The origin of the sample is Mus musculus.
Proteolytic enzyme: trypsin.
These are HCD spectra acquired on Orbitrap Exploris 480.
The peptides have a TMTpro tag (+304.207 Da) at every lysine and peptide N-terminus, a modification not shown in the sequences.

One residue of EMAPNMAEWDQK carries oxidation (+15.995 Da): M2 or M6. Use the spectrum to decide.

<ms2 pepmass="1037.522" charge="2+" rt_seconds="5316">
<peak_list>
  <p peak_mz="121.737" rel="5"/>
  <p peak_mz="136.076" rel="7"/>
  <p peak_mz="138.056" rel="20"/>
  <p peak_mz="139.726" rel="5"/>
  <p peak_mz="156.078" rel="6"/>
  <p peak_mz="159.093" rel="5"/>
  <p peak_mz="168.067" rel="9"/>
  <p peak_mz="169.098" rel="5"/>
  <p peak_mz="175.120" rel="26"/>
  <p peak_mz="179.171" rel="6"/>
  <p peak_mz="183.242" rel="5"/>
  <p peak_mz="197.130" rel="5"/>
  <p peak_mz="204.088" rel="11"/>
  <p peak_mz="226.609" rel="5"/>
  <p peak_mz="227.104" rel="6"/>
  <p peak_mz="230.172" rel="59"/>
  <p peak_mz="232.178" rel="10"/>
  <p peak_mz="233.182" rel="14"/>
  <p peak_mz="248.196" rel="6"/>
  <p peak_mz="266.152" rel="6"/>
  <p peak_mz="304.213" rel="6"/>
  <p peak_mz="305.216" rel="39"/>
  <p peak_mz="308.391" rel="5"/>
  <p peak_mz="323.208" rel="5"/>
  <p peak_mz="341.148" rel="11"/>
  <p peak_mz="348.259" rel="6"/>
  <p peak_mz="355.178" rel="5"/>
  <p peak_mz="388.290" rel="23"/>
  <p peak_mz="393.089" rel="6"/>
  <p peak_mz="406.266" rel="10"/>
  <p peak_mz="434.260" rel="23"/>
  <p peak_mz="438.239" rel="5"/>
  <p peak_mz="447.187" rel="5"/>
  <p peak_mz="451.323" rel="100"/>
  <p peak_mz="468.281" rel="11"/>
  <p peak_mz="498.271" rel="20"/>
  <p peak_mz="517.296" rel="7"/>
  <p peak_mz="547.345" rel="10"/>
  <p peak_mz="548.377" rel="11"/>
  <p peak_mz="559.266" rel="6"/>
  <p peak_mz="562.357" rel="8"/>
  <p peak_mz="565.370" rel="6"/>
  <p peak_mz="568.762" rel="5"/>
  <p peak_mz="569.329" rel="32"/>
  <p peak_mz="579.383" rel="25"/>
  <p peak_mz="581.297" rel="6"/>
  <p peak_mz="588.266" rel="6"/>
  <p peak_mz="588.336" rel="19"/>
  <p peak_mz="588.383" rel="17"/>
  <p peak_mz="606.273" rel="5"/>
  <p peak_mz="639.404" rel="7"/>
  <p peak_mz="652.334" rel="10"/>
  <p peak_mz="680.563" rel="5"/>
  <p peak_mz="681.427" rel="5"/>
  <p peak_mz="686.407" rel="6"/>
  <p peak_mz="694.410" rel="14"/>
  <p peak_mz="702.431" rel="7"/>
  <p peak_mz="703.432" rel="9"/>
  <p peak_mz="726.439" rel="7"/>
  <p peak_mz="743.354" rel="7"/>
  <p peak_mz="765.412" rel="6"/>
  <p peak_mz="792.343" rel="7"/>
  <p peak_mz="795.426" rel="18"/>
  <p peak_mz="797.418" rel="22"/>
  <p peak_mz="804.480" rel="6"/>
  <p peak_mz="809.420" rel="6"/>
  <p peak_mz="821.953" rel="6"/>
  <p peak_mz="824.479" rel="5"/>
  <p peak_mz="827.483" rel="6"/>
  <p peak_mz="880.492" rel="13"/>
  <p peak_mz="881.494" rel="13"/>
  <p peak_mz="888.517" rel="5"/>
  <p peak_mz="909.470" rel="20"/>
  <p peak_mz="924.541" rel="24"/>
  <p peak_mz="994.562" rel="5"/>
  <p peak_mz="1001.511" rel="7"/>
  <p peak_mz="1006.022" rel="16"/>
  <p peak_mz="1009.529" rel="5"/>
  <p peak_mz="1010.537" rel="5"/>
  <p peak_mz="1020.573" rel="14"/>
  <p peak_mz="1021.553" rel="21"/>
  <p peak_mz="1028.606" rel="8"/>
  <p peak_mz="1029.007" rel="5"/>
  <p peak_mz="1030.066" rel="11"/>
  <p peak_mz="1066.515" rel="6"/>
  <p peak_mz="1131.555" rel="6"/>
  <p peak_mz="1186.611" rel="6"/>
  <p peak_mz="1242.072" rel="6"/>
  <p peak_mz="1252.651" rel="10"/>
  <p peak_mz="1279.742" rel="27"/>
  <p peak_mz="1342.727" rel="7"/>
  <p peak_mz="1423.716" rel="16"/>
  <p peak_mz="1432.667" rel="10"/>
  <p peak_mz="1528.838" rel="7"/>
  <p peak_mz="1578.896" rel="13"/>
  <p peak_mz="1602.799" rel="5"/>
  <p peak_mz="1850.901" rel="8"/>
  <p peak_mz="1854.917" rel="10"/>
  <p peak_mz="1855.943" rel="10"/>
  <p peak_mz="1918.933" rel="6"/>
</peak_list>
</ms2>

The modified residue is M2: EM[+15.9949]APNMAEWDQK. The signal assigned to b2 at 581.297 and b3 at 652.334 is compatible with M2 and not with M6.

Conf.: near certain
Fragment ions:
mz,ion
159.093,imm. W
305.216,tag ion
406.266,a1
434.260,b1
451.323,y1
517.296,b2-CH4SO
562.357,y2-NH3
579.383,y2
581.297,b2
588.336,b3-CH4SO
652.334,b3
694.410,y3
880.492,y4
881.494,y4 isotope
1001.511,b7-CH4SO
1009.529,y5
1010.537,y5 isotope
1029.007,prec-NH3^2